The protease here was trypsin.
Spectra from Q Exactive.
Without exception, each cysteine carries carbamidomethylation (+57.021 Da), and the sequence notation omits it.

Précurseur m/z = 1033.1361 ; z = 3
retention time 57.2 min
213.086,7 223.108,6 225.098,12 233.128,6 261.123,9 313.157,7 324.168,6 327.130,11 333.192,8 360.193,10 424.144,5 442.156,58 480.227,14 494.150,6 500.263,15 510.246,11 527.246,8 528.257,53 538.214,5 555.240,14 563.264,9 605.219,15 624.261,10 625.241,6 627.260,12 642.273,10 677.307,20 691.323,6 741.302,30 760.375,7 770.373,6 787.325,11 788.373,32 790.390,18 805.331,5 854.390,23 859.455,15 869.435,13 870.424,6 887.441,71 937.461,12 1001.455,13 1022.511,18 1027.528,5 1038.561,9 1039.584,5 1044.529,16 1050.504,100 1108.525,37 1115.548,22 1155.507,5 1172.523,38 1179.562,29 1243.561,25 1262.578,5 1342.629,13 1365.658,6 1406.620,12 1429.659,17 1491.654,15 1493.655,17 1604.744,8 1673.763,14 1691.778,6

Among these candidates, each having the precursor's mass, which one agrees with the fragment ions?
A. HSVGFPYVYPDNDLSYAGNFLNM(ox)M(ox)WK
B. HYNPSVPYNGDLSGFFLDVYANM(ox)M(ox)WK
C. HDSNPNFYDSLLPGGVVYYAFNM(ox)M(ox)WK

The answer is HSVGFPYVYPDNDLSYAGNFLNM(ox)M(ox)WK, option A. In terms of matched b and y ions, the counts are 22 for A, 4 for B and 4 for C.

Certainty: firm
Annotation:
ion	m/z
int(PD)	213.086
b2	225.098
int(PY-CO)	233.128
int(PY)	261.123
b6++	313.157
b3	324.168
int(PDN)	327.130
y2	333.192
int(PYV)	360.193
int(PDND)	442.156
y3	480.227
a5	500.263
b5-H2O	510.246
b5	528.257
int(PDNDL)	555.240
y4-CH4SO	563.264
y4	627.260
int(PDNDLS)	642.273
y5-CH4SO	677.307
y5	741.302
a7	760.375
b7	788.373
y6-CH4SO	790.390
y6	854.390
b8-H2O	869.435
b8	887.441
y7-CH4SO	937.461
y7	1001.455
a9	1022.511
b9	1050.504
y9-CH4SO	1108.525
y19++	1155.507
y9	1172.523
y10-CH4SO	1179.562
y10	1243.561
b11	1262.578
y11-CH4SO	1342.629
y11	1406.620
y12-CH4SO	1429.659
b13	1491.654
y12	1493.655
b14	1604.744
b15-H2O	1673.763
b15	1691.778